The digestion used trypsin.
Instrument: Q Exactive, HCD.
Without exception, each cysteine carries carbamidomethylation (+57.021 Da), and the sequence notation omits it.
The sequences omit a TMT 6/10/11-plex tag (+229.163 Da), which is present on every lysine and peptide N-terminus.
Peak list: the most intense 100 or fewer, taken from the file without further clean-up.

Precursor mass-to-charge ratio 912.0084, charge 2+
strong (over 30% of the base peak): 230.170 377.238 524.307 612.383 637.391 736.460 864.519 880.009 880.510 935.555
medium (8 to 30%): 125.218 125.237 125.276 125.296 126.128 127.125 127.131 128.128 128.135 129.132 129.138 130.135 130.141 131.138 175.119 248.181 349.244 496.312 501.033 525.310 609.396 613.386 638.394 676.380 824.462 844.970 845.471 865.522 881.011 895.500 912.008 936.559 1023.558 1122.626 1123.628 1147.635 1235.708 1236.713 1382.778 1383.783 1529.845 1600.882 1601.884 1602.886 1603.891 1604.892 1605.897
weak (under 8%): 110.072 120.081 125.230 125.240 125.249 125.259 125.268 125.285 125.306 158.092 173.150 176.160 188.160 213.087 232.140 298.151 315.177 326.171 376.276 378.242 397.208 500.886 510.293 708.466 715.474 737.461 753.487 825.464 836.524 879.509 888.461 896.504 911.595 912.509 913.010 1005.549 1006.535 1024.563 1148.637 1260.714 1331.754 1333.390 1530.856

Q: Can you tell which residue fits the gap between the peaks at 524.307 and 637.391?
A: Spacing 113.084 -> leucine or isoleucine (L/I), residue mass 113.084.

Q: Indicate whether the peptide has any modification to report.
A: Yes; oxidation on M12.

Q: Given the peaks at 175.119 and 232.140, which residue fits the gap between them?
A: The observed gap, 57.021, agrees with the residue mass of glycine (G), 57.021.

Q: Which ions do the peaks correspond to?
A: 175.119 -> y1; 232.140 -> y2; 676.380 -> y6; 888.461 -> y8; 377.238 -> b1; 524.307 -> b2; 637.391 -> b3; 736.460 -> b4; 864.519 -> b5; 935.555 -> b6; 1147.635 -> b8; 1260.714 -> b9; 1331.754 -> b10; 158.092 -> y1-NH3; 315.177 -> y3-CH4SO; 612.383 -> y6-CH4SO; 824.462 -> y8-CH4SO; 895.500 -> y9-CH4SO; 1023.558 -> y10-CH4SO; 1122.626 -> y11-CH4SO; 1235.708 -> y12-CH4SO; 1382.778 -> y13-CH4SO; 349.244 -> a1; 496.312 -> a2; 609.396 -> a3; 708.466 -> a4; 836.524 -> a5; 880.009 -> parent-CH4SO^2; 912.008 -> parent^2; 326.171 -> int PDL; 397.208 -> int APDL; 510.293 -> int PDLAL; 120.081 -> imm. F; 230.170 -> intact tag; 126.128 -> tag reporter; 127.125 -> tag reporter; 127.131 -> tag reporter; 128.128 -> tag reporter; 128.135 -> tag reporter; 129.132 -> tag reporter; 129.138 -> tag reporter; 130.135 -> tag reporter; 130.141 -> tag reporter; 131.138 -> tag reporter; 378.242 -> b1 iso1; 525.310 -> b2 iso1; 613.386 -> y6-CH4SO iso1; 638.394 -> b3 iso1; 737.461 -> b4 iso1; 825.464 -> y8-CH4SO iso1; 865.522 -> b5 iso1; 880.510 -> parent-CH4SO^2 iso1; 881.011 -> parent-CH4SO^2 iso2; 896.504 -> y9-CH4SO iso1; 912.509 -> parent^2 iso1; 913.010 -> parent^2 iso2; 936.559 -> b6 iso1; 1024.563 -> y10-CH4SO iso1; 1123.628 -> y11-CH4SO iso1; 1148.637 -> b8 iso1; 1236.713 -> y12-CH4SO iso1; 1383.783 -> y13-CH4SO iso1

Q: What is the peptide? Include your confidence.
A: FFLVQAPDLALM(ox)GR
Confidence in the match: high, 99%

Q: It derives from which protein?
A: Aldehyde dehydrogenase (aldh3a2b, A0A8C5BA97), residues 517 to 530.

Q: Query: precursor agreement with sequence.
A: Calc. m/z 912.0080, error +0.5 ppm.

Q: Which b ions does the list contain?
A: b1, b2, b3, b4, b5, b6, b8, b9 and b10.